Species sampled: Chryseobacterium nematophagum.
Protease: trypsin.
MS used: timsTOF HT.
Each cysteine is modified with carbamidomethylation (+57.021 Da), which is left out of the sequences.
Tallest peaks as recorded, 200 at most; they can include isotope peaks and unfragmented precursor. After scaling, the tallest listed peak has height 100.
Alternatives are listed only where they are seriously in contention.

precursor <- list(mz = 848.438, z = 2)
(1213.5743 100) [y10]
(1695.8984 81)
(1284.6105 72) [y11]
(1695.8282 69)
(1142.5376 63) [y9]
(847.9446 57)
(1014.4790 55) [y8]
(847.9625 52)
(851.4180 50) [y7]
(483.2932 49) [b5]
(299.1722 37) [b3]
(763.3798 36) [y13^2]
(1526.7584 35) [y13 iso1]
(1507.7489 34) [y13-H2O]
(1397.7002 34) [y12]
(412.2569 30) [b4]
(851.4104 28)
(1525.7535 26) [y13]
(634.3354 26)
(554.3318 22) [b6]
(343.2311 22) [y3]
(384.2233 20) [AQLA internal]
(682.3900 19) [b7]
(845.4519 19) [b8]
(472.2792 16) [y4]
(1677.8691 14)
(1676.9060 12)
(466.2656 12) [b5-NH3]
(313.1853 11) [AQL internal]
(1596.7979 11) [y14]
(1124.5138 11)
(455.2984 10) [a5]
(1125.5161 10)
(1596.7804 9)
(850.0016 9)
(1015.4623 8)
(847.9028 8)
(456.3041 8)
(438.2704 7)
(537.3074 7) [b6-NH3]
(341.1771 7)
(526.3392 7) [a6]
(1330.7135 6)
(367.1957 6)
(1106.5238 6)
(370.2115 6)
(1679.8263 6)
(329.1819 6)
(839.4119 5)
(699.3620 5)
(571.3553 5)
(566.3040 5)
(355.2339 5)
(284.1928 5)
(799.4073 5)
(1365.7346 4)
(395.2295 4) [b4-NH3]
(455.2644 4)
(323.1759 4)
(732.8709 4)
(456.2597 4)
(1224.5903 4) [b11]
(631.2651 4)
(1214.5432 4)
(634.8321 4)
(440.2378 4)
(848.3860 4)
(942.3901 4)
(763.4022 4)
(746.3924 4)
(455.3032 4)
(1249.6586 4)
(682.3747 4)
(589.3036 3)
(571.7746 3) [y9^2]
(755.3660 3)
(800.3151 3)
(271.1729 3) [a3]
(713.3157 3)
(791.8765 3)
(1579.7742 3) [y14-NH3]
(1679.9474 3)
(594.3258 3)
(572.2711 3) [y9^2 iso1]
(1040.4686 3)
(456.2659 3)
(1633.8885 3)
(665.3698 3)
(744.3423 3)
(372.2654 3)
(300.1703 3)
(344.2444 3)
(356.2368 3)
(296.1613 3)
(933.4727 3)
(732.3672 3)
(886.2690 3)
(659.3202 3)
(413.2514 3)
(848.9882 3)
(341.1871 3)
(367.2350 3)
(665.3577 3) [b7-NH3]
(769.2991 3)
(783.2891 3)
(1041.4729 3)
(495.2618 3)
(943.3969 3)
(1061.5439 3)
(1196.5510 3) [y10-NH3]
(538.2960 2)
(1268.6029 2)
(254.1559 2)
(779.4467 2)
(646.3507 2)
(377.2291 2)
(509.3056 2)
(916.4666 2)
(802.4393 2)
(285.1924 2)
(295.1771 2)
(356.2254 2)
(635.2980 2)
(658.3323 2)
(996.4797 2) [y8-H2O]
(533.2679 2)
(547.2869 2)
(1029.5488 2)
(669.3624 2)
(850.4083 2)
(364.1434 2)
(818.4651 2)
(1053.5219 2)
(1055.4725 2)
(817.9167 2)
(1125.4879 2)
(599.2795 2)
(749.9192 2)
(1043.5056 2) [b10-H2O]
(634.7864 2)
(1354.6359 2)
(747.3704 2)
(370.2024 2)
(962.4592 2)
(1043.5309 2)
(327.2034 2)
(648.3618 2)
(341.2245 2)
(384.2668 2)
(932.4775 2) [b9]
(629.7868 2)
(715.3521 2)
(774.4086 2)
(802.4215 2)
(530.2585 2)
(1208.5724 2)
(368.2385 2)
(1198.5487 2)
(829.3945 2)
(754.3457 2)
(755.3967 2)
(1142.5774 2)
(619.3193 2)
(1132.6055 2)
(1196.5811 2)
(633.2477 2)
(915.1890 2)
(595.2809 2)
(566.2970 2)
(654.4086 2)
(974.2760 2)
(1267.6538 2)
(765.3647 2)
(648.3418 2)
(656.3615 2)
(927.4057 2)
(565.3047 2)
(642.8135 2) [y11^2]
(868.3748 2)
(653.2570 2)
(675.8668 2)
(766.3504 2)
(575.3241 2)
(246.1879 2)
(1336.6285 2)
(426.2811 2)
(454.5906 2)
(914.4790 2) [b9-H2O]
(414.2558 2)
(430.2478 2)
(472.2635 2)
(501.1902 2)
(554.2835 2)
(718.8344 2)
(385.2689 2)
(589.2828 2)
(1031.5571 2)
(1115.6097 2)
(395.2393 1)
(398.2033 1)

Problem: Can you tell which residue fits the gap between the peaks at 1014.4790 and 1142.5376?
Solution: Spacing 128.0586 -> glutamine (Q), residue mass 128.0586.

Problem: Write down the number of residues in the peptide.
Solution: The peptide is 15 residues long.

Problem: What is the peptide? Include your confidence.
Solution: {"VAQLAAQYSEYEPVK": "99%"}
Probably mixed in: SQLVHTLNGSAMALPR/2 at m/z 847.96, with b3 329.1819, b7 779.4467, y8 802.4215, y9 916.4666, y10 1029.5488, y12 1267.6538